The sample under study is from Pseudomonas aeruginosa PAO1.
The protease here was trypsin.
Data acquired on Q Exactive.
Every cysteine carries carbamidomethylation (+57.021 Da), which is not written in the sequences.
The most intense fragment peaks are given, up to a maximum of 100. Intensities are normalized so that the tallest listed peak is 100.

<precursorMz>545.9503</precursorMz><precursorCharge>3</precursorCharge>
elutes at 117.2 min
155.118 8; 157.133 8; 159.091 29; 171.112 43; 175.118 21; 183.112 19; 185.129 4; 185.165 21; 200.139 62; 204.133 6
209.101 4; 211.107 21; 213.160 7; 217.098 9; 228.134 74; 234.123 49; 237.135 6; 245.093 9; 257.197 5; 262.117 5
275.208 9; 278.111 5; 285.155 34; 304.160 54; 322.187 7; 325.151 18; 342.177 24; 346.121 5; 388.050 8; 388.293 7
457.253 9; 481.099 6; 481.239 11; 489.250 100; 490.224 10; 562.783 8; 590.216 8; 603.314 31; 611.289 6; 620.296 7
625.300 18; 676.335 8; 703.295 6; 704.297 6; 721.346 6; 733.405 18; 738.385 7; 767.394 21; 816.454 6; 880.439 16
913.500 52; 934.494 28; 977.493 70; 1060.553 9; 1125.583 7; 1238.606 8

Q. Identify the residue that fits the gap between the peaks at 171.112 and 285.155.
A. The spacing of 114.043 matches asparagine (N), whose residue mass is 114.043.

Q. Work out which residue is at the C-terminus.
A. Lysine (K).

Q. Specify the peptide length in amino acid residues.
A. The peptide is 14 residues long.

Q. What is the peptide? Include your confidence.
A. GLNLNFPM[+15.9949]SEELKK
Confidence in the match: very high, 99%

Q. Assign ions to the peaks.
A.
171.11 → b2
257.20 → y2-H2O
275.21 → y2
285.16 → b3
342.18 → internal NLN
346.12 → internal SEE
388.29 → y3
457.25 → y8-CH4SO++
489.25 → y8++
562.78 → y9++
611.29 → y10-NH3++
703.30 → internal PM[+15.9949]SEEL
733.41 → y6
738.39 → b7-H2O
880.44 → y7
913.50 → y8-CH4SO
977.49 → y8
1238.61 → y10

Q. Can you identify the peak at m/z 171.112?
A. Ion: b2. m/z: 171.112. Corresponds to the first 2 residues (GL), charge 1+.

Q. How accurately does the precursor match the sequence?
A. That is an error of -2.9 ppm, since the calculated m/z is 545.9519.